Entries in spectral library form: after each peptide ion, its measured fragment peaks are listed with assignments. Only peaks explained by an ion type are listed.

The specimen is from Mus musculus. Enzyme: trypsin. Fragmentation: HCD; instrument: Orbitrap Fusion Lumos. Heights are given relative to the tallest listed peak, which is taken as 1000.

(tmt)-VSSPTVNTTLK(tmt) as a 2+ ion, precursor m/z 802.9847
199.108/36 = internal-PT,230.170/1000 = intact tag,301.244/387 = a1,329.239/394 = b1,376.276/499 = y1,
388.275/35 = a2,412.219/37 = internal-PTVN,416.271/319 = b2,475.308/194 = a3,485.293/85 = b3-H2O,
489.360/204 = y2,503.303/318 = b3,590.408/168 = y3,673.407/56 = a5,683.389/42 = b5-H2O,
691.455/159 = y4,701.403/225 = b5,772.475/131 = a6,782.462/55 = b6-H2O,793.978/129 = precursor-H2O++,
800.472/198 = b6,805.497/324 = y5,904.566/117 = y6,914.514/181 = b7,1005.612/46 = y7,
1015.563/125 = b8,1098.595/78 = b9-H2O,1102.666/437 = y8,1116.608/166 = b9,1189.698/127 = y9,
1229.689/84 = b10,1258.718/37 = y10-H2O,1276.730/418 = y10
Confidence: secure

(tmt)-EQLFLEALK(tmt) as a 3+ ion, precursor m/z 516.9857
120.081/409 = F immonium,215.139/36 = internal-LE-CO,230.170/139 = intact tag,233.165/27 = internal-LF-CO,243.134/63 = internal-LE,
245.184/17 = y2++,261.160/15 = internal-LF,314.171/14 = internal-LEA,331.218/17 = a1,359.213/98 = b1,
359.249/13 = y1-NH3,376.276/645 = y1,459.277/56 = a2,487.272/647 = b2,489.360/445 = y2,
560.397/403 = y3,572.361/216 = a3,600.356/1000 = b3,671.429/85 = y4-H2O,689.440/275 = y4,
719.430/161 = a4,747.424/879 = b4,802.524/95 = y5,832.513/30 = a5,860.508/227 = b5,
961.556/20 = a6,989.551/118 = b6,1060.587/34 = b7
Confidence: secure